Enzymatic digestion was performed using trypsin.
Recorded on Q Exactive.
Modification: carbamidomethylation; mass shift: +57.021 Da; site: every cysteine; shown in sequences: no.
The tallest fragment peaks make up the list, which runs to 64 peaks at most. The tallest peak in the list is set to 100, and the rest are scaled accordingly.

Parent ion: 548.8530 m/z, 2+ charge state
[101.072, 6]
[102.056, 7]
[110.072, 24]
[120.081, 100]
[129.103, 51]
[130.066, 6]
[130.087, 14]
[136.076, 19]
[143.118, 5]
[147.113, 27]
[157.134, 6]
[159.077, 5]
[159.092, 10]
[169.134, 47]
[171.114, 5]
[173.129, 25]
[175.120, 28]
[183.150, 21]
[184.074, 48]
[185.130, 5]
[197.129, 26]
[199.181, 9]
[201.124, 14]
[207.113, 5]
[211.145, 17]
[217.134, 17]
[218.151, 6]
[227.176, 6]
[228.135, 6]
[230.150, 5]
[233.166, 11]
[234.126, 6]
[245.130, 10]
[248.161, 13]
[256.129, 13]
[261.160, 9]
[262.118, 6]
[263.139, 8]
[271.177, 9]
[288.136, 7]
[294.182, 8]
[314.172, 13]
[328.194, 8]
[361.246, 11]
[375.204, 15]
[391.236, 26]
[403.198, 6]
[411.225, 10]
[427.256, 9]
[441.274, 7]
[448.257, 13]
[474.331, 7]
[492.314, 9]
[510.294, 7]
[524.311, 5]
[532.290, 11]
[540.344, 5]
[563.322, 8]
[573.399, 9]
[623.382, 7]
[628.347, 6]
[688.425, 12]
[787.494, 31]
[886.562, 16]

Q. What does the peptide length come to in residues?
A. Its length is 10 residues.

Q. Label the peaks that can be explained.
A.
ion	m/z
y1+	147.113
y2+	248.161
y3+	361.246
y4+	474.331
y5+	573.399
y6+	688.425
y7+	787.494
y8+	886.562
y9++	492.314
b2+	211.145
b5+	524.311
b6+	623.382
y1-H2O+	129.103
y1-NH3+	130.087
y2-H2O+	230.150
a2+	183.150
precursor-NH3++	540.344
int. VVD	314.172
int. PVVD	411.225
int. VDVL	427.256
int. DVLL	441.274
int. PVVDV	510.294

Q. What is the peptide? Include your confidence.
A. LPVVDVLLTK
Estimated probability: 99%